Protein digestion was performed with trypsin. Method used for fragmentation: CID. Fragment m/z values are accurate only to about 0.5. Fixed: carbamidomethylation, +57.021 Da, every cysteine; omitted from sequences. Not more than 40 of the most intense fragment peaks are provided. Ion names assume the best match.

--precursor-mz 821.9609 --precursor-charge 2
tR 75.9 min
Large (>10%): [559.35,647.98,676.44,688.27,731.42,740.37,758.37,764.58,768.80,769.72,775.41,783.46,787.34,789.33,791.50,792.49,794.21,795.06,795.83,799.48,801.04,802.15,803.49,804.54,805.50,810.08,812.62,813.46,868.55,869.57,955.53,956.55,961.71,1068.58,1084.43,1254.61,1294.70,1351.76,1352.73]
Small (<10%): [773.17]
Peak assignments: y5 559.35; y12++ 647.98; y13++ 676.44; b6 688.27; y14++ 740.37; b7-NH3 758.37; b7 775.41; y8 868.55; y8 isotope 869.57; y9 955.53; y9 isotope 956.55; y10 1068.58; b10 1084.43; b12 1254.61; y12 1294.70; y13 1351.76; y13 isotope 1352.73
Candidate: YQGPEISPLVGILTR (confidence 95%)
Mass error: -1.1 ppm; Bonds covered: 8 of 14; Observed mass: 1641.907 Da